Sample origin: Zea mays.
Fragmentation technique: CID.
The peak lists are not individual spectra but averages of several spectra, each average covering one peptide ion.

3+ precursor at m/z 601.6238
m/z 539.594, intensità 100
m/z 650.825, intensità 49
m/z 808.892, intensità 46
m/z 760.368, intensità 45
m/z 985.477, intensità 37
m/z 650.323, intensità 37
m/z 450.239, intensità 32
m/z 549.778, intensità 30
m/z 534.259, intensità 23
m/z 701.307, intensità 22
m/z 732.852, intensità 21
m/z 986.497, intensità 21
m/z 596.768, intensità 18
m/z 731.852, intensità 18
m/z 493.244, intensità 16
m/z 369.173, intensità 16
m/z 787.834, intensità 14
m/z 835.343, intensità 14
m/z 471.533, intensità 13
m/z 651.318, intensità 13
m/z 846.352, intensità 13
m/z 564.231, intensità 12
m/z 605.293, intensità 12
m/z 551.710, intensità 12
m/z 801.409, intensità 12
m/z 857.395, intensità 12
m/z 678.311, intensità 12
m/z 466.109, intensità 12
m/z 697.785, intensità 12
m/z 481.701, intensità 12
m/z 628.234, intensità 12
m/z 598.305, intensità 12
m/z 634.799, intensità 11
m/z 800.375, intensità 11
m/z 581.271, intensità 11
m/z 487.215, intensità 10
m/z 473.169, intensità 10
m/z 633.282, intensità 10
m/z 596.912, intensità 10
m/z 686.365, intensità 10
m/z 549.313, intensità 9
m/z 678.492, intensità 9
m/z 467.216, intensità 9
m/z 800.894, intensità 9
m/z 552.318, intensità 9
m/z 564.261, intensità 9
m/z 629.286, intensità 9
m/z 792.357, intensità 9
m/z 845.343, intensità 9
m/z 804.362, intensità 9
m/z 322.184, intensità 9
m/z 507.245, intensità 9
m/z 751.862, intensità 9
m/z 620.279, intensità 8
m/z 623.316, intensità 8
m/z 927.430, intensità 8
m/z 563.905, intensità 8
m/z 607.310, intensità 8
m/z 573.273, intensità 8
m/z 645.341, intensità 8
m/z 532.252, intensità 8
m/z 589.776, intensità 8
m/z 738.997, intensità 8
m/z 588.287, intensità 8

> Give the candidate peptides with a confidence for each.
GEPGYSNIGNQHVQFR (99%)

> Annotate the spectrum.
539.594 y14+++
650.825 y11++ 13C
808.892 y14++
760.368 y13++
985.477 y8
650.323 y11++
450.239 y3
549.778 y9++
986.497 y8 13C
731.852 y12++
493.244 y8++
651.318 y11++ 13C2
598.305 y10-NH3++
686.365 y5
549.313 y4
322.184 y2
507.245 y13+++
751.862 y13-NH3++